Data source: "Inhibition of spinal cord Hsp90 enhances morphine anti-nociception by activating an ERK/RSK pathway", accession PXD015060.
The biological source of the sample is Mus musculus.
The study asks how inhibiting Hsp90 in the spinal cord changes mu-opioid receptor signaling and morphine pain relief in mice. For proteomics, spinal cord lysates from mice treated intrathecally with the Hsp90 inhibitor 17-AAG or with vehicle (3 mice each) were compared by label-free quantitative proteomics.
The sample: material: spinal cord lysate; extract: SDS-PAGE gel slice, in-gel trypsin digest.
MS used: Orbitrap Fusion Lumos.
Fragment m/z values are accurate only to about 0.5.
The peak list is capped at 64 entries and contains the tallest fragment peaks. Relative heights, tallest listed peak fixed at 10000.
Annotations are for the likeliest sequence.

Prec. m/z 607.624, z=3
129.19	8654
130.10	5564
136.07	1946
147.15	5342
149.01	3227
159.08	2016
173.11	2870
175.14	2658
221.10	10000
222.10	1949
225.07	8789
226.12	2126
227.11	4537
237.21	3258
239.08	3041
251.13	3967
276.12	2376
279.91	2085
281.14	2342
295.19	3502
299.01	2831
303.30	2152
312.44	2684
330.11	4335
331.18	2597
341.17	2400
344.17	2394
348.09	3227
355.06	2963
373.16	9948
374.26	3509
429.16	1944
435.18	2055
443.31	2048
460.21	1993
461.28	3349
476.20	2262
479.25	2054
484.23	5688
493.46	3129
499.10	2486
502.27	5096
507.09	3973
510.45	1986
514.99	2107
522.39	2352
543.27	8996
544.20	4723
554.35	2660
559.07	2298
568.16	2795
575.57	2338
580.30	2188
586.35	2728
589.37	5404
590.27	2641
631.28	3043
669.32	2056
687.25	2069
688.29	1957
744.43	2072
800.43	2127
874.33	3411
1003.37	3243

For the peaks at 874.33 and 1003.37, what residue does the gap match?
Delta = 129.04; match: glutamate (E) (residue mass 129.04).

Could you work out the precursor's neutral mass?
1819.850 Da, the result of (m/z minus 1.00728) times 3.

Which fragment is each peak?
147.15 y1, 173.11 a2, 276.12 y2, 330.11 b3-H2O, 348.09 b3, 373.16 y3, 374.26 y3 iso1, 476.20 b4, 502.27 y4 or y8++, 687.25 b6-H2O, 874.33 y7, 1003.37 y8

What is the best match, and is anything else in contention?
EAM[+15.9949]KQTIEEDKEPEK 99%

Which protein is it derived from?
Protein PALS1 (Pals1, Q9JLB2), residues 417 to 431.

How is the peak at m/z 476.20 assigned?
The annotation at m/z 476.20 is b4, which stands for the first 4 residues (EAMK), charge 1+.

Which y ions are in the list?
y1, y2, y3, y7 and y8.

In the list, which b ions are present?
b3 and b4.